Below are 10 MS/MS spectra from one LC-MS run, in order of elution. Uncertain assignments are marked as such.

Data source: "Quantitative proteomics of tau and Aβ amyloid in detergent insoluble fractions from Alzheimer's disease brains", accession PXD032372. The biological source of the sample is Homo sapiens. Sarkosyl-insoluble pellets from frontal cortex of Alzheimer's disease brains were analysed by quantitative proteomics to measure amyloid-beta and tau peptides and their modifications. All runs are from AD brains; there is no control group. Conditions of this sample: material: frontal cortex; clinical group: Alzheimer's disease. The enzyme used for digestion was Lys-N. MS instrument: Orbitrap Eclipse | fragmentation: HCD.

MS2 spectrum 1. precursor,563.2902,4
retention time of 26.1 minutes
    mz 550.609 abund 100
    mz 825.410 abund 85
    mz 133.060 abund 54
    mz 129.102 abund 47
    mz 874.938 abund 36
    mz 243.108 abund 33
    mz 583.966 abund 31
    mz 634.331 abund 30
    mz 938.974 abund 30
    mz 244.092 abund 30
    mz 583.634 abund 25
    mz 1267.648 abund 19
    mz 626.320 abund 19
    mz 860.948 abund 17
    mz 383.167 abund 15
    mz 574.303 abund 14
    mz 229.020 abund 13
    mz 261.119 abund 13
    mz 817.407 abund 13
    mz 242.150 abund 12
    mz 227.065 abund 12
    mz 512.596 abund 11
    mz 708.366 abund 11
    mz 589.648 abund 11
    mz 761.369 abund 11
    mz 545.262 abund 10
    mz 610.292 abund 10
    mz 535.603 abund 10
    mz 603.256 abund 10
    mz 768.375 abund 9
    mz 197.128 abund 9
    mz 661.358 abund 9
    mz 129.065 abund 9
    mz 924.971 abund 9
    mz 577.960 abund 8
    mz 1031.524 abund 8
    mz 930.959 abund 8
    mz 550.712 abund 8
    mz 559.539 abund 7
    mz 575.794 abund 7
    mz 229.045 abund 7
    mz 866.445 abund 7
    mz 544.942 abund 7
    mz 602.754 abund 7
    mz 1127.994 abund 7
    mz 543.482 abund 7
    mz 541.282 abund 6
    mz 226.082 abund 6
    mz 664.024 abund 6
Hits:
* KC[Carbamidomethyl]GSKDNIKHVPGGGNVQIQN (0.90)
Modified residues: carbamidomethylation on C2 | Monoisotopic mass: 2249.1335 Da | Share of listed intensity explained: 66% | Cleavages seen: 8 of 20 | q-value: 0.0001 | Stretches of unproven order: K1-K9, H10-V11, P12-G15
Interpreted peaks:
y1	133.060
int. VP	197.128
int. QI	242.150
y2-H2O	243.108
y2-NH3	244.092
y2	261.119
int. PGGGN	383.167
b15+++	512.596
b16+++	550.609
b10-H2O++	575.794
b17+++	583.634
b17+++ M+1	583.966
b18+++	626.320
b11++	634.331
b19+++	664.024
b16++	825.410
b17-NH3++	866.445
b17++	874.938
b18++	938.974
b9	1031.524
b11	1267.648

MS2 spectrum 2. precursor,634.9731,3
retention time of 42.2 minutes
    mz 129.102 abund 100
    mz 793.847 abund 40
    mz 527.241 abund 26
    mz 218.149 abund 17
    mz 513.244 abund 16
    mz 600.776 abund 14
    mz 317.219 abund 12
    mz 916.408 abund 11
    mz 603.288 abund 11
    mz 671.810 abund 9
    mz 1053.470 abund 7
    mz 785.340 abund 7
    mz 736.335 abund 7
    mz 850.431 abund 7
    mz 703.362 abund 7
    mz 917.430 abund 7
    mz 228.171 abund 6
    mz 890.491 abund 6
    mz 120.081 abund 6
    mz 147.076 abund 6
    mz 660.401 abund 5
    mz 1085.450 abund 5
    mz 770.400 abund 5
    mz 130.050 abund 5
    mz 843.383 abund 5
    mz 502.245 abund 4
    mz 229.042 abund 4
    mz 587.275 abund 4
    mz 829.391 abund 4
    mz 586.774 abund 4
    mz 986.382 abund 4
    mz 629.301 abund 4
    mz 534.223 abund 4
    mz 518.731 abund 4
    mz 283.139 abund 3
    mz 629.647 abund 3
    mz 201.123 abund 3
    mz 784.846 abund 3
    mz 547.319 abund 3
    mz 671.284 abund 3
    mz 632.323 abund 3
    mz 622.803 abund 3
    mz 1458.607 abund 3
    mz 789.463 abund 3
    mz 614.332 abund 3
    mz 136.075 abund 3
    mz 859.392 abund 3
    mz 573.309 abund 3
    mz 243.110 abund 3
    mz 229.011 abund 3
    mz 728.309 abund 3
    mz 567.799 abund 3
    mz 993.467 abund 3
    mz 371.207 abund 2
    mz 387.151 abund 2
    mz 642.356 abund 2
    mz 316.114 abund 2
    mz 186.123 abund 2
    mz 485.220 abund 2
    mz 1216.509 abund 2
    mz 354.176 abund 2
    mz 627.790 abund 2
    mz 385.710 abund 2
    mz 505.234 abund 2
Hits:
* KGNAMVEEGHFAAEDVKA (0.99)
Modified residues: none | Monoisotopic mass: 1901.8942 Da | Share of listed intensity explained: 50% | Cleavages seen: 13 of 17 | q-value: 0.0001 | Stretches of unproven order: K1-G2, N3-A4, V6-E7, K17-A18
Interpreted peaks:
imm(F)	120.081
b2	186.123
y2-NH3	201.123
y2	218.149
int. VK	228.171
b5-NH3++	243.110
b3-NH3	283.139
int. EEG	316.114
y3	317.219
b4-NH3	354.176
b4	371.207
int. AAED	387.151
b5-NH3	485.220
b5	502.245
b10-NH3++	518.731
b10++	527.241
y11++	587.275
b11++	600.776
b12-NH3++	627.790
precursor-NH3+++	629.301
y6	632.323
b13++	671.810
y7	703.362
b14++	736.335
b15-H2O++	784.846
b15-NH3++	785.340
b15++	793.847
b16++	843.383
y8	850.431
b8	859.392
b9	916.408
b10	1053.470
Looks chimeric with: KERLDQPM[Oxidation]TEIVSRVS/3 at m/z 635.33, with y5 547.319, b5 642.356, y6 660.401, y8 890.491

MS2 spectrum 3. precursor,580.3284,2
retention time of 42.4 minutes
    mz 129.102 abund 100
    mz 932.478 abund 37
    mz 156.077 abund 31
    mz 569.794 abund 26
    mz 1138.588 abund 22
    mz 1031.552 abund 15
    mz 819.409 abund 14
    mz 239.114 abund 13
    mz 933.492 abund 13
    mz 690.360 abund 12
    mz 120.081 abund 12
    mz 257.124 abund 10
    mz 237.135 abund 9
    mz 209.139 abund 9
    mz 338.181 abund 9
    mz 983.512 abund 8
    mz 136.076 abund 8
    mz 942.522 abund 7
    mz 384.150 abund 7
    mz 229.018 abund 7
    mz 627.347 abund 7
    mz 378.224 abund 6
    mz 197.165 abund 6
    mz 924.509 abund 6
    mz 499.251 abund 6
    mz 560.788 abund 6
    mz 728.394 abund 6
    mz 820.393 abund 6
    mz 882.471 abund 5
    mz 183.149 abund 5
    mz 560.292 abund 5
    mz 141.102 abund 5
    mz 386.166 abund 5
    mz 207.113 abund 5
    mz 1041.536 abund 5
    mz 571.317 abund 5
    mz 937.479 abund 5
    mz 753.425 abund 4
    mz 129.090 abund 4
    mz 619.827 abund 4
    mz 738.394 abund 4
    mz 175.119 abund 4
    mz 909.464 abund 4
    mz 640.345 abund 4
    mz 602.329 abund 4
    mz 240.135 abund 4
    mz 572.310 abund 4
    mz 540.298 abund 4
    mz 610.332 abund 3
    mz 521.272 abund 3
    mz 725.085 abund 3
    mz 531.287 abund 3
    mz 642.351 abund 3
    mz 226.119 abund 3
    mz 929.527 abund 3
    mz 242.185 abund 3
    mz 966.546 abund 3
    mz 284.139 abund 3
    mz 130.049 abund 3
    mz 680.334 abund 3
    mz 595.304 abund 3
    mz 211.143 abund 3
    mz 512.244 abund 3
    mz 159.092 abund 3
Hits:
* KVLEGMEVVR (0.98)
Modified residues: none | Monoisotopic mass: 1158.6431 Da | Share of listed intensity explained: 17% | Cleavages seen: 5 of 9 | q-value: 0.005 | Stretches of unproven order: G5-V9
Interpreted peaks:
y1	175.119
b2-NH3	211.143
precursor-H2O++	571.317
b6-H2O	640.345
y6	690.360
y7	819.409
y8	932.478
y9	1031.552

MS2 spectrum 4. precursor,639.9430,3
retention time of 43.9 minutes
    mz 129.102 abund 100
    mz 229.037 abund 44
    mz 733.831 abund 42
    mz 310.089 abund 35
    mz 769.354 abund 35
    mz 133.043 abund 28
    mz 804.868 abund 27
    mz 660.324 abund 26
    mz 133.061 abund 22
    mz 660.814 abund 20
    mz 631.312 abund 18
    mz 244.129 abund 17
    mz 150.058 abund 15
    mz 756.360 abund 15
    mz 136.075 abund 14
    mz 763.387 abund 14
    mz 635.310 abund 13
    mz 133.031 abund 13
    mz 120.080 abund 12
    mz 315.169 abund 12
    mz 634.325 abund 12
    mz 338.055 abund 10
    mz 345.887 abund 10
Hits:
* KLAEQAERYDDM[Oxidation]AAC[Carbamidomethyl]M (0.90)
Modified residues: oxidation on M12 and carbamidomethylation on C15 | Monoisotopic mass: 1916.8067 Da | Share of listed intensity explained: 40% | Cleavages seen: 5 of 15 | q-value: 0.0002 | Stretches of unproven order: K1-D11
Interpreted peaks:
imm(C(cam))	133.043
imm(Y)	136.075
y1	150.058
y2	310.089
b11++	660.324
b12++	733.831
b13++	769.354
b14++	804.868

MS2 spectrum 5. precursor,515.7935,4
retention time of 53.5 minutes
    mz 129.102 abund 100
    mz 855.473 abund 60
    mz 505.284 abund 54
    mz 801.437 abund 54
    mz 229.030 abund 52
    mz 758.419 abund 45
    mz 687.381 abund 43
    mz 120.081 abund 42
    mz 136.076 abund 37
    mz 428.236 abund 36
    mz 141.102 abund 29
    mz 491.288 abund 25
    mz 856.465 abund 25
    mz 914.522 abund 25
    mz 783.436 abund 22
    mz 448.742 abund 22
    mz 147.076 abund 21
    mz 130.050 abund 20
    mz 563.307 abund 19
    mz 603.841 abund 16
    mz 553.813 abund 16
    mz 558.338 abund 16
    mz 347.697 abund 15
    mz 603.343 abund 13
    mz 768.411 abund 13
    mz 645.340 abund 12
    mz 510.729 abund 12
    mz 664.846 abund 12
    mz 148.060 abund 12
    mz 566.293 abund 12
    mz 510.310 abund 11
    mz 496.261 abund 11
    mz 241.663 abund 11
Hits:
* KPTKPAASDLPVPAEGVRNI (0.90)
Modified residues: none | Monoisotopic mass: 2059.1426 Da | Share of listed intensity explained: 35% | Cleavages seen: 7 of 19 | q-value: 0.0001 | Stretches of unproven order: K1-D9, G16-I20
Interpreted peaks:
y8++	428.236
b9++	448.742
b10++	505.284
b11++	553.813
y5	558.338
b12++	603.343
b12++ M+1	603.841
y6	687.381
y7	758.419
y8	855.473

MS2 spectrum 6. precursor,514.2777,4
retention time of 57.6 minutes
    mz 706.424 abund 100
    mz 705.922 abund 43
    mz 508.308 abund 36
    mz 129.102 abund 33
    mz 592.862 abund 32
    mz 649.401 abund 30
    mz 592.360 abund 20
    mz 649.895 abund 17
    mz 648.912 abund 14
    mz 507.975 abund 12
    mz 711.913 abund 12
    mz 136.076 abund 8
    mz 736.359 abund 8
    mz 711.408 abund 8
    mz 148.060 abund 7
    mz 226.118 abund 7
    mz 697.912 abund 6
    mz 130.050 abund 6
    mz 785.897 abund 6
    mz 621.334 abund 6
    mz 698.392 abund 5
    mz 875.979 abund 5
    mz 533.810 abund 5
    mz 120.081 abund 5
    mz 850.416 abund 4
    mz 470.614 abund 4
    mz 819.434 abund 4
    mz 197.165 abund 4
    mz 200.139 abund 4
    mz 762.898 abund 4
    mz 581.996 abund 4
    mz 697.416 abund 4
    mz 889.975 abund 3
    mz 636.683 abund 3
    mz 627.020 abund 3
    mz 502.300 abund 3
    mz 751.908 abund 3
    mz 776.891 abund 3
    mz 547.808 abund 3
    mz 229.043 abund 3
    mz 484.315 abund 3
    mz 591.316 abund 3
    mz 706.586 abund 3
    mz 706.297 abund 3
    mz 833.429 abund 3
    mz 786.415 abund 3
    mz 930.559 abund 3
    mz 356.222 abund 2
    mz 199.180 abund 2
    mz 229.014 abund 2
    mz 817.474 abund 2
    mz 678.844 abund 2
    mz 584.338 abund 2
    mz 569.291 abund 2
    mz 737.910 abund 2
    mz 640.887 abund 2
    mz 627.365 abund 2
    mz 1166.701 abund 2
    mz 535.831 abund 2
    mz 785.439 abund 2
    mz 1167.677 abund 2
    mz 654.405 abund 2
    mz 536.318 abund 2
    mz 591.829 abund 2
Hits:
* KLIEVDDERKLRTFYE (0.90)
Modified residues: none | Monoisotopic mass: 2053.0844 Da | Share of listed intensity explained: 12% | Cleavages seen: 7 of 15 | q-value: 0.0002 | Stretches of unproven order: K1-I3, E8-F14
Interpreted peaks:
imm(F)	120.081
y1-H2O	130.050
imm(Y)	136.076
y1	148.060
b4	484.315
y8-H2O++	547.808
b14+++	581.996
y9++	621.334
y10++	678.844
y11++	736.359
y12-H2O++	776.891
y12++	785.897
y13++	850.416

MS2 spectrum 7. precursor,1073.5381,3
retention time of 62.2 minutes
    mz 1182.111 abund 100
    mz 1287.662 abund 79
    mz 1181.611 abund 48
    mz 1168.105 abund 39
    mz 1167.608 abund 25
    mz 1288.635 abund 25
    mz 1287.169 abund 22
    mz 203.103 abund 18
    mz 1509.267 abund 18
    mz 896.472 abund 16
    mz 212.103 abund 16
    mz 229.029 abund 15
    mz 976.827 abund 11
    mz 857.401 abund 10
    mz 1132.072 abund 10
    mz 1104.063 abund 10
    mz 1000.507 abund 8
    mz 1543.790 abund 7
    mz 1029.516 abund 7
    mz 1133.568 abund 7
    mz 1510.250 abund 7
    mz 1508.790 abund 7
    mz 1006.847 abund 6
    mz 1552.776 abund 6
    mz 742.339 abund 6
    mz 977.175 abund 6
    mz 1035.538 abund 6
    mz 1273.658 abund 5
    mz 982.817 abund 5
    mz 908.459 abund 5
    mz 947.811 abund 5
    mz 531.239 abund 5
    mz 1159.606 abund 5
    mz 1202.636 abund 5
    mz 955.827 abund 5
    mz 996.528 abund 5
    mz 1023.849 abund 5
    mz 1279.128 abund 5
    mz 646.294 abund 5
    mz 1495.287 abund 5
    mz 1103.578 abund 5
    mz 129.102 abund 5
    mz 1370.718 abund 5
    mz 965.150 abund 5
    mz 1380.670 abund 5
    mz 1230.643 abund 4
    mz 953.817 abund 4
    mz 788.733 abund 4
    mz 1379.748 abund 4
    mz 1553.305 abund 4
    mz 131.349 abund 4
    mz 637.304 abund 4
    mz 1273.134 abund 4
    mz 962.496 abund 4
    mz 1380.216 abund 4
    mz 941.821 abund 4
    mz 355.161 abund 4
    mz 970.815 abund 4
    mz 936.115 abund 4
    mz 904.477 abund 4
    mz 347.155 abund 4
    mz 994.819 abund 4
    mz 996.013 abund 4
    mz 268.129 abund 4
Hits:
* KELEDLVRREHASIDAQSGAGVPNPSTSASP (0.60)
* another sequence or form (0.40)
Interpreted peaks:
y2	203.103
int. STSA	347.155
y6-H2O	531.239
y7	646.294
y8-H2O	742.339
y9	857.401
b15++	896.472
b17++	996.013
b20++	1103.578
b21++	1132.072
b22++	1181.611
b22++ M+1	1182.111
b24++	1287.169
b30-NH3++	1543.790

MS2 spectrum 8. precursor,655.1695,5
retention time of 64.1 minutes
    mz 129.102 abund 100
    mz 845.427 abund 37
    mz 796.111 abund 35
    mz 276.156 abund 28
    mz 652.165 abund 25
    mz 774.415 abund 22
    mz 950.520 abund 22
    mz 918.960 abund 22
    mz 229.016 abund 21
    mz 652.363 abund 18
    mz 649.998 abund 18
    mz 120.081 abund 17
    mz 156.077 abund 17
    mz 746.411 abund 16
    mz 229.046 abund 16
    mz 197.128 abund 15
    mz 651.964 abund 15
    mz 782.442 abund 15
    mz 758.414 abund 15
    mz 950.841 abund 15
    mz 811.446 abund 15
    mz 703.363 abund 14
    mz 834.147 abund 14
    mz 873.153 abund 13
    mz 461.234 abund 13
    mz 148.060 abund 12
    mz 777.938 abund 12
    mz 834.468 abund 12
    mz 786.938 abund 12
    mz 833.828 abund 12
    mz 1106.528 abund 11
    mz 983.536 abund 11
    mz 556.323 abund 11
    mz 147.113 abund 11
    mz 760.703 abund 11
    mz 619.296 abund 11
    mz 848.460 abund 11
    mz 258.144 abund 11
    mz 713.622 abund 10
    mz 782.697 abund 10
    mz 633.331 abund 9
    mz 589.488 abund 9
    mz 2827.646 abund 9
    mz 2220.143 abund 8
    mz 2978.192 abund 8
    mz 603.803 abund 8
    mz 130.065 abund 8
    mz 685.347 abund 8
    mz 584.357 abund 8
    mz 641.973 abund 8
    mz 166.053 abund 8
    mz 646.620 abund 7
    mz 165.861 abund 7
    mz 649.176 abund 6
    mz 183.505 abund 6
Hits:
* KPVVSFIAGLTAPPGRRMGHAGAIIAGGKGGAKE (0.60)
* another sequence or form (0.40)
Interpreted peaks:
imm(F)	120.081
y1	148.060
y2-H2O	258.144
y2	276.156
y5	461.234
y8	703.363
y9	774.415
y27+++	834.468
y11-NH3	983.536

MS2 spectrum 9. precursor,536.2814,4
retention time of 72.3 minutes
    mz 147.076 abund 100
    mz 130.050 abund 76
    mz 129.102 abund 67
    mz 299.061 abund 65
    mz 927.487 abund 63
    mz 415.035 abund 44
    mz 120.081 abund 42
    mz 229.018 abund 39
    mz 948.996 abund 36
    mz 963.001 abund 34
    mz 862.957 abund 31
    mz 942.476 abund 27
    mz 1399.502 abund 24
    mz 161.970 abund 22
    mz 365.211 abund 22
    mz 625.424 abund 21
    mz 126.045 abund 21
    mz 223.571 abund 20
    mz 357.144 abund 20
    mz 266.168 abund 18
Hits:
* KKEEELQAALARVEEEAAQ (0.90)
Modified residues: none | Monoisotopic mass: 2141.0964 Da | Share of listed intensity explained: 47% | Cleavages seen: 5 of 18 | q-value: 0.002 | Stretches of unproven order: E3-E15
Interpreted peaks:
b2++	129.102
y1-NH3	130.050
y1	147.076
b15++	862.957
b16++	927.487
b17++	963.001

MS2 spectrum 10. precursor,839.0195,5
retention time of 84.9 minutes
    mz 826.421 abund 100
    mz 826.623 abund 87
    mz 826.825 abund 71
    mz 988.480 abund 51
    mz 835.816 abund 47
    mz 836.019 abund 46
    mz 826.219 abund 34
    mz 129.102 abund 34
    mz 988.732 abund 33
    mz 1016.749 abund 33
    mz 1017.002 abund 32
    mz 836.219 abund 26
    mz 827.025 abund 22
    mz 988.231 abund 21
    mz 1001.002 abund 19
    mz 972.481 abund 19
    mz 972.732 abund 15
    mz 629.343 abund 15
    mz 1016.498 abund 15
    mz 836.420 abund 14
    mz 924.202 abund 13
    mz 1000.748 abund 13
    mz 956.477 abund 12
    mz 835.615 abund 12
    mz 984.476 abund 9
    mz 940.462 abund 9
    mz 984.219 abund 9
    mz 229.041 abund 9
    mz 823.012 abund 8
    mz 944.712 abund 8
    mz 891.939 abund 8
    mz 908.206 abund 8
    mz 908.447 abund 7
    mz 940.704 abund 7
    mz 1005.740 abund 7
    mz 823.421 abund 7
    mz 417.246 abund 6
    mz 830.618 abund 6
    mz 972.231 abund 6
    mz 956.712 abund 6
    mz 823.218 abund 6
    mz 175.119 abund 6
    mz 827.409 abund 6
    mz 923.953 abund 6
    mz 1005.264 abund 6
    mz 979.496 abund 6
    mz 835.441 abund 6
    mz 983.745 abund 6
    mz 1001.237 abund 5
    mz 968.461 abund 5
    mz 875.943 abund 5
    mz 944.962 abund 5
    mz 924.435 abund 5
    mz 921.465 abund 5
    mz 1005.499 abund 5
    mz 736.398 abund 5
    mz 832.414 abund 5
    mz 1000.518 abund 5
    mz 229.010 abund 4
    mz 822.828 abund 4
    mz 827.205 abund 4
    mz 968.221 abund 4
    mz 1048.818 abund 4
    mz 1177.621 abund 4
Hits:
* KLQEEM[Oxidation]LQREEAENTLQSFRQDVDNASLARLDLER (0.60)
* another sequence or form (0.40)
Interpreted peaks:
y1	175.119
y3	417.246
y11++	629.343
y13++	736.398
precursor-CH4SO^5	826.219
b20+++	826.421
precursor-NH3^5	835.615
precursor-NH3^5 M+1	835.816
precursor-NH3^5 M+2	836.019
precursor-NH3^5 M+3	836.219
b23+++	940.462
y17-H2O++	1000.518
y17-NH3++	1001.002
b8	1016.498